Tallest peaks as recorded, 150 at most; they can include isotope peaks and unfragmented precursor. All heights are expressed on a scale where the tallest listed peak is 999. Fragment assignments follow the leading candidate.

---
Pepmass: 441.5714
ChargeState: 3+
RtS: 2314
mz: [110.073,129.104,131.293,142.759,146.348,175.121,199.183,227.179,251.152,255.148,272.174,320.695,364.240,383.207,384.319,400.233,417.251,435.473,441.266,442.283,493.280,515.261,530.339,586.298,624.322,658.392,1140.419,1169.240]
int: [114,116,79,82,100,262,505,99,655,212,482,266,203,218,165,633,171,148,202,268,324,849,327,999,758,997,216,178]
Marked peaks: 110.07 -> imm. H, 175.12 -> y(1), 251.15 -> b(2), 255.15 -> y(2)-NH3, 272.17 -> y(2), 364.24 -> b(3), 383.21 -> y(3)-NH3, 400.23 -> y(3), 493.28 -> b(4), 515.26 -> y(4), 586.30 -> y(5), 624.32 -> b(5)
Proposed peptides:
#1 LHLEMLADQPR (confident, 99%)
Explained intensity: 59%
From protein: Protein arginine N-methyltransferase 2 (PRMT2, P55345)
Location: 111-121
Protein's organism: Homo sapiens
Neutral mass: 1321.692 Da
Order not fixed by the main ion series: L1-H2

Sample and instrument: Origin (species): Homo sapiens. Digestion enzyme: trypsin. Fragmentation | HCD.